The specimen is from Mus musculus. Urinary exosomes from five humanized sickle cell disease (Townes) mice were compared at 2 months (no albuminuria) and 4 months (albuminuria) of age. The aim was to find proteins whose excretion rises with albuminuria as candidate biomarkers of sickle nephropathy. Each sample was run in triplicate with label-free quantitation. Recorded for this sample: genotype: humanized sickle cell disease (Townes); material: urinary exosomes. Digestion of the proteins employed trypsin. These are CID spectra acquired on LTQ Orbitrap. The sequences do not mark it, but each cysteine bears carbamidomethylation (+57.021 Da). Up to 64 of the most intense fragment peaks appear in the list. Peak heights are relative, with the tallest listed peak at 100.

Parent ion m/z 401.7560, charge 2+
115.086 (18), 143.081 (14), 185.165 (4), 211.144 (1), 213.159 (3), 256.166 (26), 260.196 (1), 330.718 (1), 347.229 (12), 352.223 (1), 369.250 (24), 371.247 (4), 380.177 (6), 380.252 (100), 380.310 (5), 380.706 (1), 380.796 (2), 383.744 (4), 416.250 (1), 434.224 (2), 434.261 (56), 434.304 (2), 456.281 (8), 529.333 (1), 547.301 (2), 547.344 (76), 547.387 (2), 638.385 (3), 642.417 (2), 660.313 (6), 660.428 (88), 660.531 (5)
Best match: (carb)-VLLSSLK
Certainty: probable, 85%
Runners-up: -
Molecular formula: C36H67N9O11
Monoisotopic mass: 801.4960 Da
Mass error: +1.8 ppm
Cleavages seen: 5 of 6
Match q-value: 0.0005
Observed mass: 801.497 Da
Marked peaks: a1 115.086; b1 143.081; b2 256.166; y2 260.196; y6^2+ 330.718; y3 347.229; b3 369.250; y4-H2O 416.250; y4 434.261; b4 456.281; y5-H2O 529.333; y5 547.344; b6-H2O 638.385; y6-H2O 642.417; y6 660.428